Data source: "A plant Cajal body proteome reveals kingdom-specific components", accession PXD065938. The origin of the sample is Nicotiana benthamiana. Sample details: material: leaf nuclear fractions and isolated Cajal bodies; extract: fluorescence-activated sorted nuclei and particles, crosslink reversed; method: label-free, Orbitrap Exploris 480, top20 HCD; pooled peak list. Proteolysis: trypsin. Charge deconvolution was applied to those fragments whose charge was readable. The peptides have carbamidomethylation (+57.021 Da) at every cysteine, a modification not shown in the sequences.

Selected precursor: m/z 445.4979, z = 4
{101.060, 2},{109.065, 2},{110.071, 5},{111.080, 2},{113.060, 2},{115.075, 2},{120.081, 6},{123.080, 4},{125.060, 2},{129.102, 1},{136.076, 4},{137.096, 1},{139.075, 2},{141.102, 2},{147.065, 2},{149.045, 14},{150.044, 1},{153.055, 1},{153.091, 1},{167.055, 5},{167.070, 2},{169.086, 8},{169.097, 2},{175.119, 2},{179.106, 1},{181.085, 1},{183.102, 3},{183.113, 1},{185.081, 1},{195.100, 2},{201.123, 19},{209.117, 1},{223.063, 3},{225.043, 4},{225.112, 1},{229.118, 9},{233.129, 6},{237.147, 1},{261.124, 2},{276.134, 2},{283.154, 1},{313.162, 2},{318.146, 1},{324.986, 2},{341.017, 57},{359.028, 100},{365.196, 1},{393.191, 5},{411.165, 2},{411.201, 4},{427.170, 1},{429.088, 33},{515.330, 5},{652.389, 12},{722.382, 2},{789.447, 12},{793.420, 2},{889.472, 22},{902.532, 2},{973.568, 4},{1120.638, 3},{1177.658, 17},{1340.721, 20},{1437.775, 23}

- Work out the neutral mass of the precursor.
  1777.962 Da, where the mass equals 4 times (m/z − 1.00728).

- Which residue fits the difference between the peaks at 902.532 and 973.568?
  Difference 71.036, in line with alanine (A) (residue mass 71.037).

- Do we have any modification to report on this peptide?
  Modifications to report: none.

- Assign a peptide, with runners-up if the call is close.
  {"DLLPYGFAIHHAGLVR": "confident"}

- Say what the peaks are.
  110.07  imm. H
120.08  imm. F
136.08  imm. Y
175.12  y1
201.12  a2
229.12  b2
276.13  int GFA
318.15  int PYG
515.33  y5
652.39  y6
789.45  y7
902.53  y8
973.57  y9
1120.64  y10
1177.66  y11
1340.72  y12
1437.78  y13